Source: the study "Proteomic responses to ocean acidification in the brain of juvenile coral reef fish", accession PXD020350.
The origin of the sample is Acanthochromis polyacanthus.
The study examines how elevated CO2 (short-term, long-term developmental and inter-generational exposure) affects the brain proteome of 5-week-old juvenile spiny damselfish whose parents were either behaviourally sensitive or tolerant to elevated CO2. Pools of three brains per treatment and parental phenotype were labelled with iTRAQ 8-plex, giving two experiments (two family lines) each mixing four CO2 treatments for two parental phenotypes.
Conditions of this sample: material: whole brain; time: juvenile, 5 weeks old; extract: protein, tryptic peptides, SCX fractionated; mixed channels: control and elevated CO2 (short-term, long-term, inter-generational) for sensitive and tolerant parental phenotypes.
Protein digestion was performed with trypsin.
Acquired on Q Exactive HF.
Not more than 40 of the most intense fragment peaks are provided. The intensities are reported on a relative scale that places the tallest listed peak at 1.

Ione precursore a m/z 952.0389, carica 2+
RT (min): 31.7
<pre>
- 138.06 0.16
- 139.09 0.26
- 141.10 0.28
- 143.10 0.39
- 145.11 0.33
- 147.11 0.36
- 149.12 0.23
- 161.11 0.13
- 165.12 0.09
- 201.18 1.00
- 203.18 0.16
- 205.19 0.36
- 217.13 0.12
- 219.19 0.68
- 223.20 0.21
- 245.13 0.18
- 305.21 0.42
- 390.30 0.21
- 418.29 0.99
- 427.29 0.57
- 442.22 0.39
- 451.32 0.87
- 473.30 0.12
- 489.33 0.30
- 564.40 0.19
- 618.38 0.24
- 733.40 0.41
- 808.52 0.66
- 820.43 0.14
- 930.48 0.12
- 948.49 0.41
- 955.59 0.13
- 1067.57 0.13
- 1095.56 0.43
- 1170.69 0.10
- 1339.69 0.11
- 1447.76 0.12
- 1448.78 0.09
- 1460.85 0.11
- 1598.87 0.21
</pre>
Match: [+304.2054]-IAEDSQFPFIK[+304.2054] (confident, 99%)
Modifications: an iTRAQ 8-plex tag on the N-terminus and an iTRAQ 8-plex tag on K11 | Molecular formula: C75[13C]14H139N19[15N]2O24 | Precursor error: -4.2 ppm | Intensity explained: 50% | Cleavages seen: 9 of 10 | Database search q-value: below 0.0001 | Measured neutral mass: 1902.063 Da | Residues the ladder does not order: P8-F9
Interpreted peaks: 418.29 [b1]; 451.32 [y1]; 808.52 [y4]; 1095.56 [b7]; 305.21 [cleaved tag]; 948.49 [b6]; 733.40 [b4]; 489.33 [b2]; 618.38 [b3]; 390.30 [a1]; 564.40 [y2]; 245.13 [int FP]; 820.43 [b5]; 955.59 [y5]; 1067.57 [a7]; 930.48 [b6-H2O]; 217.13 [int FP-CO]; 1339.69 [b9]; 1170.69 [y7]